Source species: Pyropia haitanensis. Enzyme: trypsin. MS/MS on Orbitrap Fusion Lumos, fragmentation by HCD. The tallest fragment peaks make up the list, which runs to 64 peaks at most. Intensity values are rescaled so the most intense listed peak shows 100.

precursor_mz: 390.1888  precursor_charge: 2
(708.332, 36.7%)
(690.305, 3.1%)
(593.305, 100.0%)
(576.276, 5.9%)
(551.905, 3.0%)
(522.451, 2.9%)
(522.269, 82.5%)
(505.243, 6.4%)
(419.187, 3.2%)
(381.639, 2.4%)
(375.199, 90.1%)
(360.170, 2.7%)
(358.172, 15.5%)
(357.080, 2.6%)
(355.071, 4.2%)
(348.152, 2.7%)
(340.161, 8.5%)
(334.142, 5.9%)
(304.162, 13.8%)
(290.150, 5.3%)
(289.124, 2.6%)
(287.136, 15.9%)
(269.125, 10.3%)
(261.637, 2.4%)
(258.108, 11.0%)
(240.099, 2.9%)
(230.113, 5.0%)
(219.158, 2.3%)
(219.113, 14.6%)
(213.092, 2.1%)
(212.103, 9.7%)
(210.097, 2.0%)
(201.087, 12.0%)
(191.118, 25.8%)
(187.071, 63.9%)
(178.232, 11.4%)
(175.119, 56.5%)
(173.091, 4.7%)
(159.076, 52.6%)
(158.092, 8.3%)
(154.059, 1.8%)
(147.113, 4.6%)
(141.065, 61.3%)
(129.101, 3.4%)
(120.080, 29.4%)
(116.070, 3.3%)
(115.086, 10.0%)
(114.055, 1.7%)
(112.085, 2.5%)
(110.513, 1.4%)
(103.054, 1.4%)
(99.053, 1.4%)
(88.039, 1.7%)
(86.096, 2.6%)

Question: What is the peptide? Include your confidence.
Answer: ADAFAER
Confidence: almost certain, 99%

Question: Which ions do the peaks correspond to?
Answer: Imm-D (88.04) | Imm-F (120.08) | y1-NH3 (158.09) | a2 (159.08) | int(AE-CO) (173.09) | y1 (175.12) | b2 (187.07) | int(AF-CO) (191.12) | int(AE) (201.09) | int(AF) (219.11) | a3 (230.11) | b3-H2O (240.10) | b3 (258.11) | y4²⁺ (261.64) | y2-NH3 (287.14) | int(AFA) (290.15) | y2 (304.16) | int(DAF) (334.14) | y3-NH3 (358.17) | y3 (375.20) | y4-NH3 (505.24) | y4 (522.27) | y5-NH3 (576.28) | y5 (593.31) | y6 (708.33)